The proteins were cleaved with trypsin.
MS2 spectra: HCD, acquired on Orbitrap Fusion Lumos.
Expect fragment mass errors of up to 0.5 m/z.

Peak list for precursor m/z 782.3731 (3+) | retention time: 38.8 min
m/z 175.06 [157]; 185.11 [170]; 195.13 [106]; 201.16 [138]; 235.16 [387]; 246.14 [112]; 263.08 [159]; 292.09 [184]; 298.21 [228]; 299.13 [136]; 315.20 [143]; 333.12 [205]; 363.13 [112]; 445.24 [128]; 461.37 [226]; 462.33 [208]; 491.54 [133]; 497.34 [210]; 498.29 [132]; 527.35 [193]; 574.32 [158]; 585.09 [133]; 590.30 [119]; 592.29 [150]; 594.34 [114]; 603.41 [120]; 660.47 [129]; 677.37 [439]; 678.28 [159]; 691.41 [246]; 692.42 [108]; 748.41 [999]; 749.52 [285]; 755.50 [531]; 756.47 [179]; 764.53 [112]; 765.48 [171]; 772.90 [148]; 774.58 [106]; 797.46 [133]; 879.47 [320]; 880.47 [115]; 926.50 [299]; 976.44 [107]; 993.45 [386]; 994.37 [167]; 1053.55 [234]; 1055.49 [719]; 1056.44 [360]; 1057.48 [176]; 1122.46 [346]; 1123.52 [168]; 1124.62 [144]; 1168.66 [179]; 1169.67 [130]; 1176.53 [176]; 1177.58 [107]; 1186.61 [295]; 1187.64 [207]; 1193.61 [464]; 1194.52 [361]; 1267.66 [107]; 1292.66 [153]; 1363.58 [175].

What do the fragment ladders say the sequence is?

Converting the precursor at m/z 782.3731 (3+) to neutral mass gives 2344.097 Da.

Take water plus a proton (19.018) as the start and read the y series from the C-terminus:
y1 175.06: +156.04 = R
y2 246.14: +71.08 = A
y3 333.12: +86.98 = S
y4 461.37: +128.25 = K/Q
y5 590.30: +128.93 = E
y6 677.37: +87.07 = S
y7 748.41: +71.04 = A
y8 879.47: +131.06 = M
y9 993.45: +113.98 = N
y10 1122.46: +129.01 = E
y11 1193.61: +71.15 = A
y12 1292.66: +99.05 = V
y13 1363.58: +70.92 = A
MH+ exceeds the last y ion by 981.52, corresponding to a gap of unknown composition

We read the b series from the N-terminus, starting from a proton (1.007):
b2 263.08: +262.07 = a gap (could be D + F, or D + M(+15.99), or M + M, or V + Y, in either order)
b? 592.29: +329.21 = a gap of unknown composition
b? 691.41: +99.12 = V
b? 1053.55: +362.14 = a gap of unknown composition

Given the precursor mass, the b ion at 691.41 and the y ion at 1363.58 break bonds that are 291.12 apart: a gap (could be K/Q + Y, in either order)

The steps fix {262.07}{329.21}V{291.12}AVAENMASE(K/Q)SAR, where a mass stands for residues that they leave open.

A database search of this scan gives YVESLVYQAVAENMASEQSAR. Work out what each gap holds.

262.07 Da is YV, whose residues add up to 262.132.
329.21 Da is ESL, whose residues add up to 329.159.
291.12 Da is YQ, whose residues add up to 291.122.
Total: 2344.101 Da calculated, 2344.097 Da from the precursor.

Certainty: 99%
Fragment assignments: 748.41 -> y7, 1193.61 -> y11, 677.37 -> y6, 235.16 -> a2, 993.45 -> y9, 1194.52 -> y11 isotope, 1122.46 -> y10, 879.47 -> y8, 749.52 -> y7 isotope, 691.41 -> b6, 1053.55 -> b9, 461.37 -> y4, 497.34 -> y9^2+, 333.12 -> y3, 1176.53 -> y11-NH3, 1363.58 -> y13, 1123.52 -> y10 isotope, 994.37 -> y9 isotope, 678.28 -> y6 isotope, 263.08 -> b2, 574.32 -> b5-H2O, 175.06 -> y1, 1292.66 -> y12, 592.29 -> b5, 315.20 -> y3-H2O, 603.41 -> b11-H2O^2+, 590.30 -> y5, 880.47 -> y8 isotope, 246.14 -> y2, 692.42 -> b6 isotope, 1177.58 -> y11-NH3 isotope, 976.44 -> y9-NH3